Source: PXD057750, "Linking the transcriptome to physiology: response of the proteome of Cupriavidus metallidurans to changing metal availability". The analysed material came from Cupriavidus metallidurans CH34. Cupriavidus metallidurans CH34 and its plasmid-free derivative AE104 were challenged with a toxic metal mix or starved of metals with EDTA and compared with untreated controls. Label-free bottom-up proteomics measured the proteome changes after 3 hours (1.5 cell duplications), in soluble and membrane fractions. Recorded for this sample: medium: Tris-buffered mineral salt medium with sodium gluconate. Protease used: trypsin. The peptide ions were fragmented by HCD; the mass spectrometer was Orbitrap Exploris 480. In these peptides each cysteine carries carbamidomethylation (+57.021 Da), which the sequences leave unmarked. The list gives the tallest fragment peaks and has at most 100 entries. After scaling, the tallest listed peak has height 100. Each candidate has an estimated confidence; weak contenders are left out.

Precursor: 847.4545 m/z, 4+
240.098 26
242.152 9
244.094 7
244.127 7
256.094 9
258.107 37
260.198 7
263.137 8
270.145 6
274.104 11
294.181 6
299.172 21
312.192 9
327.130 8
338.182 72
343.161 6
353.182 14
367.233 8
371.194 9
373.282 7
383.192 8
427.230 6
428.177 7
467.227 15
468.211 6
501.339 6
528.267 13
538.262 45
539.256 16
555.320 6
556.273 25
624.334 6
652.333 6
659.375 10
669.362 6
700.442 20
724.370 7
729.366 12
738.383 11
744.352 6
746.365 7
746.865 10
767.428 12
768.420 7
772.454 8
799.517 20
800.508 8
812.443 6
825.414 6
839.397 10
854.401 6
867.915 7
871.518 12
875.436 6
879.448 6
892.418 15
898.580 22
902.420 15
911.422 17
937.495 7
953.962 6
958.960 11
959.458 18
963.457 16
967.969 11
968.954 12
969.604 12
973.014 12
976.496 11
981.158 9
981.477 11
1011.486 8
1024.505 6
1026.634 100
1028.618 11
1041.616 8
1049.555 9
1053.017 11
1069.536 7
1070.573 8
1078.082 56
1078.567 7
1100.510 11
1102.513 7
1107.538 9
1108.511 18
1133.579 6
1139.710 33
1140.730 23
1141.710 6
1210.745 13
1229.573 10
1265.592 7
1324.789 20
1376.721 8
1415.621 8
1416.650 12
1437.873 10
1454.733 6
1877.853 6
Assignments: 659.38 y7, 772.45 y8 +L, 871.52 y9 +V, 1041.62 y11 +AV, 937.50 b9, 746.37 b14^2, 839.40 b16^2 +GE, 867.92 b17^2 +G, 911.42 b18^2 +S, 967.97 b19^2 +L, 1024.51 b20^2 +I, 1053.02 b21^2 +G, 338.18 b7-18^2, 902.42 b18-18^2, 958.96 b19-18^2, 959.46 b19-17^2, 746.87 b14^2+i
Leading candidate: VSIGHQAMLHGCTVGEGSLIGIQAVVLN(+0.98)GAVIGK, 45%